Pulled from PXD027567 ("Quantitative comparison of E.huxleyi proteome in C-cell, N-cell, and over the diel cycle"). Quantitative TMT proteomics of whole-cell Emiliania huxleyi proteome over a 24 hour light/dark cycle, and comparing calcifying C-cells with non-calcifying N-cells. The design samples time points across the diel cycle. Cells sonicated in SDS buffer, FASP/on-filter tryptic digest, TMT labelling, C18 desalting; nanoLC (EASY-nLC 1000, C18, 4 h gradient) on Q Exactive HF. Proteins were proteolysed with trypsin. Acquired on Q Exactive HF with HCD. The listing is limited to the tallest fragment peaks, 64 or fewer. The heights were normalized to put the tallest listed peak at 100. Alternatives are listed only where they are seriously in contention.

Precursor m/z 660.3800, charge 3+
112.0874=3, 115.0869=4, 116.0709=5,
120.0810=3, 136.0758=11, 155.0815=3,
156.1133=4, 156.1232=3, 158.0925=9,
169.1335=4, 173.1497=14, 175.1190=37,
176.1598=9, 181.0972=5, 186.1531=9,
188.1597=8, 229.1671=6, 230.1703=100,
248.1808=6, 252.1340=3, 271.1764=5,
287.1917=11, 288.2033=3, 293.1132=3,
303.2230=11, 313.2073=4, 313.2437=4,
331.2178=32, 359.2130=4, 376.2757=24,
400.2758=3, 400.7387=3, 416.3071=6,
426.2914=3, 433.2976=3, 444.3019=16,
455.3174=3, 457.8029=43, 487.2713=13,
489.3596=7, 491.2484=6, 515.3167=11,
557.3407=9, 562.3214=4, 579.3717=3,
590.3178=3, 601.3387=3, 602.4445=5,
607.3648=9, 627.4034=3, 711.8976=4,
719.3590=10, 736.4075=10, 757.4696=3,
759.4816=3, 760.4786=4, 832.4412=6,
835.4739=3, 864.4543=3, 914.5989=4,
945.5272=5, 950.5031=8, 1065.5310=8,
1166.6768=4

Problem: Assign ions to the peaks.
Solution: 175.1190 y_1 | 288.2033 y_2 | 557.3407 y_5 | 914.5989 y_6 | 457.8029 y_6++ | 515.3167 y_7++ | 331.2178 b_1 | 444.3019 b_2 | 607.3648 b_3 | 736.4075 b_4 | 835.4739 b_5 | 950.5031 b_6 | 1065.5310 b_7 | 711.8976 b_8++ | 158.0925 y_1-NH3 | 271.1764 y_2-NH3 | 426.2914 b_2-H2O | 303.2230 a_1 | 416.3071 a_2 | 579.3717 a_3 | 293.1132 internal YE | 455.3174 internal K[TMT6plex]P | 627.4034 internal K[TMT6plex]PTA | 112.0874 immonium R-NH3 | 136.0758 immonium Y | 230.1703 intact tag

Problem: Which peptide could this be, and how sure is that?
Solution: [TMT6plex]-TIYEVDDK[TMT6plex]PTALR (very high, 99%)

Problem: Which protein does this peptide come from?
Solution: 1-deoxy-D-xylulose-5-phosphate synthase (EMIHUDRAFT_440786, R1FR78), residues 517 to 529.

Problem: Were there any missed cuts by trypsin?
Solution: It has none.

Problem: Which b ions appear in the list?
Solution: b1, b2, b3, b4, b5, b6, b7 and b8.